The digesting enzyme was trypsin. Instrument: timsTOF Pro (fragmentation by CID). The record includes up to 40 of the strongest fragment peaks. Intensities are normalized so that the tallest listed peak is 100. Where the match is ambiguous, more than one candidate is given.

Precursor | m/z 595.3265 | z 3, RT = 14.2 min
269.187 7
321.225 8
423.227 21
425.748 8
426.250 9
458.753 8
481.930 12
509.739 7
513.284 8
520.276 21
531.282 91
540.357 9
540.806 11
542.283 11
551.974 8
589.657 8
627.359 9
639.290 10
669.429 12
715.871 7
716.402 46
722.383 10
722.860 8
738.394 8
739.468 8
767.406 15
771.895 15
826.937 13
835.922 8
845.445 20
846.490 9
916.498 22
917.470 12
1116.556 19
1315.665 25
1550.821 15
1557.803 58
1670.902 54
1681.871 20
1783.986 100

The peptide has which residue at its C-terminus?
Lysine, K.

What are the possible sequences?
* LLNKAQAEAEGKPAESK: 99%

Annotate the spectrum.
mz,ion
423.227,y8²⁺
425.748,b8-H2O²⁺
531.282,y5
540.357,b5
589.657,parent-NH3³⁺
627.359,b12²⁺
716.402,y7
722.383,y14²⁺
767.406,b15-NH3²⁺
826.937,y16-H2O²⁺
845.445,y8
1116.556,y11
1315.665,y13
1550.821,b15
1557.803,y15
1670.902,y16

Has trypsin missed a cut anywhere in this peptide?
1; cleavage was missed after K4.